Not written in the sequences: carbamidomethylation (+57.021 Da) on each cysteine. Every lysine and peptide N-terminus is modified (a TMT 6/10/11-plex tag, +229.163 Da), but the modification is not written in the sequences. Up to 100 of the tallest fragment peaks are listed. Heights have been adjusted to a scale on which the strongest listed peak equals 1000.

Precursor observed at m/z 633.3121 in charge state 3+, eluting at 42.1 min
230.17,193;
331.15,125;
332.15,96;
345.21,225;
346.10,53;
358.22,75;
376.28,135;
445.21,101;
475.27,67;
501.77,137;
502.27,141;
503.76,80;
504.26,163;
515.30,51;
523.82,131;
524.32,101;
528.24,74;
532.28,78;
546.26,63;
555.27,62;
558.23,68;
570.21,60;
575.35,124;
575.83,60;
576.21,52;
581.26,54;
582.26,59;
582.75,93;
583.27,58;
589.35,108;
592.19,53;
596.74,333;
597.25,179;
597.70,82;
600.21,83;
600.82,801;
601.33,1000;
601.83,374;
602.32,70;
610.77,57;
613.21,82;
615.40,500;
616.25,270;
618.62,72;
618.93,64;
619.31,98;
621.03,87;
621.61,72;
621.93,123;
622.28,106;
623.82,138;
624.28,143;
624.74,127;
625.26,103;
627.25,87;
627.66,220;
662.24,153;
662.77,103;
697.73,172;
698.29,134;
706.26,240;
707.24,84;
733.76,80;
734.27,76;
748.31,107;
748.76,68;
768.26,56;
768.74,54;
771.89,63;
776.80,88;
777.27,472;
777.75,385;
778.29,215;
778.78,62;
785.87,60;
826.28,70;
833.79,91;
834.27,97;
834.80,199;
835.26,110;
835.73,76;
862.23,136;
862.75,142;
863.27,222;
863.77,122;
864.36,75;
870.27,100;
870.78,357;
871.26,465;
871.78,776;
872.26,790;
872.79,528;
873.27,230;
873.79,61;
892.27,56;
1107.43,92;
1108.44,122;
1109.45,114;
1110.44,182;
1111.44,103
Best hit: DSCGKGEMATGNGR (0.99)
Modified residues: only the fixed ones
Chemical formula: C69[13C]8H130N22[15N]2O27S2
Share of listed intensity explained: 18%
Cleavages seen: 11 of 13
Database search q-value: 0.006
Ion assignments: {"y5": 504.26, "y6": 575.35, "y7": 706.26, "y8": 835.26, "y9": 892.27, "y13++": 777.75, "b1": 345.21, "b3": 592.19, "b5++": 503.76, "b6++": 532.28, "b7++": 596.74, "b8++": 662.24, "b9++": 697.73, "b10++": 748.31, "b11++": 776.80, "b12++": 834.27, "b13++": 862.75, "y6-NH3": 558.23, "precursor-H2O+++": 627.66, "y7 13C": 707.24}

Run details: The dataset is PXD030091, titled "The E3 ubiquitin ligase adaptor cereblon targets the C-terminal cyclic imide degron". The study's record names Homo sapiens and Bos taurus. Proteins were subjected to digestion with trypsin. Spectra were acquired by CID fragmentation; the instrument was Orbitrap Fusion Lumos. Fragment masses are of low resolution, good to about 0.5 m/z.